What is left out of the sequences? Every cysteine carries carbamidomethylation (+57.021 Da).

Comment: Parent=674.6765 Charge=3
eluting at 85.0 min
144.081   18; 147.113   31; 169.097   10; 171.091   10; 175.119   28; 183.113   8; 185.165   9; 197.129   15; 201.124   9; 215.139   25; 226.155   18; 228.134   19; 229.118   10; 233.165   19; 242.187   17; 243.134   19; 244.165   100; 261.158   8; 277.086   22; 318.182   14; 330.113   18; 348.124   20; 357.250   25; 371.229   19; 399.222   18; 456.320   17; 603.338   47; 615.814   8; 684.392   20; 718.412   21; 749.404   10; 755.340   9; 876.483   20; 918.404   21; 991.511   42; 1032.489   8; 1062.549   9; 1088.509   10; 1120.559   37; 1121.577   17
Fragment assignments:
- 147.11: y1 +K
- 244.17: y2 +P
- 357.25: y3 +L
- 456.32: y4 +V
- 718.41: y6 +FD
- 876.48: y8 +GT
- 991.51: y9 +D
- 1062.55: y10 +A
- 242.19: b2 +LK
- 371.23: b3 +E
- 684.39: b6 +IEA
- 226.16: y2-H2O
- 330.11: internal-EAM[Oxidation]-H2O
- 348.12: internal-EAM[Oxidation]
First choice: LKEIEAM[Oxidation]EADGTFDVLPK
Assignment confidence: secure, 99%
Mods: oxidation on M7
Monoisotopic mass: 2021.0027 Da
Error: +2.5 ppm
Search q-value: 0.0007
Observed mass: 2021.008 Da
Order not shown by the fragments: L1-K2, I4-A6, M7-E8, G11-T12, F13-D14

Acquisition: Recorded for this sample: organism: human gut metagenome; material: feces. Protein cleavage by trypsin. The measurements were made on Q Exactive HF.